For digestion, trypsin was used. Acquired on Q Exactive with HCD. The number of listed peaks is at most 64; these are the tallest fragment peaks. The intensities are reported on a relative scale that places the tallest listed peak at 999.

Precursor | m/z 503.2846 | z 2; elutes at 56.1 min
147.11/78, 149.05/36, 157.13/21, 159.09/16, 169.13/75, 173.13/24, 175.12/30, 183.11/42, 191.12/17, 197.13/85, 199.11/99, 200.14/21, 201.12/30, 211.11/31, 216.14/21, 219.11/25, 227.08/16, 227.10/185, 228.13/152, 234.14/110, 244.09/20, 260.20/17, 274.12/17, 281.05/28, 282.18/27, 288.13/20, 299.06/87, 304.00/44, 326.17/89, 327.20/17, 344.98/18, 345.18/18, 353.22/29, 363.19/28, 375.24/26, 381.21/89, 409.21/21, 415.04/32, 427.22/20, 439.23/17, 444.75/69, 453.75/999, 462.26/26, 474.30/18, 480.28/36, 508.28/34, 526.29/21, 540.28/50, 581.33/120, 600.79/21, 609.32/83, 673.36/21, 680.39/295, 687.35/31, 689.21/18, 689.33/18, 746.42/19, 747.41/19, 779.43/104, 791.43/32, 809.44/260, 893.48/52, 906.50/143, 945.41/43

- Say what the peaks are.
  y1 +K at 147.11, y2 +S at 234.14, y3 +F at 381.21, y4 +V at 480.28, y5 +T at 581.33, y6 +V at 680.39, y7 +E at 809.44, y8 +P at 906.50, y8^2 at 453.75, b2 +VP at 197.13, b3 +E at 326.17, b5 +VT at 526.29, y2-H2O at 216.14, y7-H2O at 791.43, y8-H2O^2 at 444.75, b5-H2O at 508.28, a2 at 169.13, int. VT-CO at 173.13, int. VT-H2O at 183.11, int. PE-CO at 199.11, int. VT at 201.12, int. PE at 227.10, int. PEVT at 427.22, int. PEVTVF at 673.36

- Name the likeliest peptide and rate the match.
  VPEVTVFSK
Reliability: high, 99%
Probable co-eluting peptide: LNVAFVESK/2 at m/z 503.78, with b2 at 228.13, b3 at 327.20, y3 at 363.19, y4 at 462.26, y5 at 609.32, y7 at 779.43, y8 at 893.48